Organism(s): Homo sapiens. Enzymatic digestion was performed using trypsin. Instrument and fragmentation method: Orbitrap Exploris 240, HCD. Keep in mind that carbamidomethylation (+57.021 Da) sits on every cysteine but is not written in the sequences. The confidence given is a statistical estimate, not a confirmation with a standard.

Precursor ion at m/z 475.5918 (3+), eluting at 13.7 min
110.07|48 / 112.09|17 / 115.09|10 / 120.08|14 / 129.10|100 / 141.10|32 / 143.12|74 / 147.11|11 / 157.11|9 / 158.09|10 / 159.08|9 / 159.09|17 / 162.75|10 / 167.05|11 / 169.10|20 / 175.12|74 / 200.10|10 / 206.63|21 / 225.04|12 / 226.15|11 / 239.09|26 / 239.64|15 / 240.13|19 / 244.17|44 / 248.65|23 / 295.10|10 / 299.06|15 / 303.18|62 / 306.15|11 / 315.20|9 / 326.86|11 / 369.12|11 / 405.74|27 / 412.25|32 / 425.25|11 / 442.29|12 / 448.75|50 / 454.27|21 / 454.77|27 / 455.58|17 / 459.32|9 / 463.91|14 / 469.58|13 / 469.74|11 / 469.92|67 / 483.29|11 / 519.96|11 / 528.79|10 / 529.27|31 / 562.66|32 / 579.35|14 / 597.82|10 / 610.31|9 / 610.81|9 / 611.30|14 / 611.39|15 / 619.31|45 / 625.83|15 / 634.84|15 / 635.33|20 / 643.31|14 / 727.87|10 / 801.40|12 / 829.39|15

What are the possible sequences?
{"GISRDNWHKRR": 0.98}

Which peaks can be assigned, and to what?
- a2, 143.12
- y1, 175.12
- p-NH3^3+, 469.92
- y6^2+, 448.75
- Imm-H, 110.07
- y9-NH3^2+, 619.31
- b5, 529.27
- b3-H2O, 240.13
- Imm-R-NH3, 112.09
- Imm-W, 159.09
- b10^2+, 625.83
- b7, 829.39
- y4-NH3, 579.35
- b6, 643.31
- p-H2O^3+, 469.58
- y3-NH3, 442.29
- a7, 801.40
- y1-NH3, 158.09
- y3, 459.32
- y1-H2O, 157.11

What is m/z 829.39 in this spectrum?
For m/z 829.39, the assignment is b7: the first 7 residues (GISRDNW), charge 1+.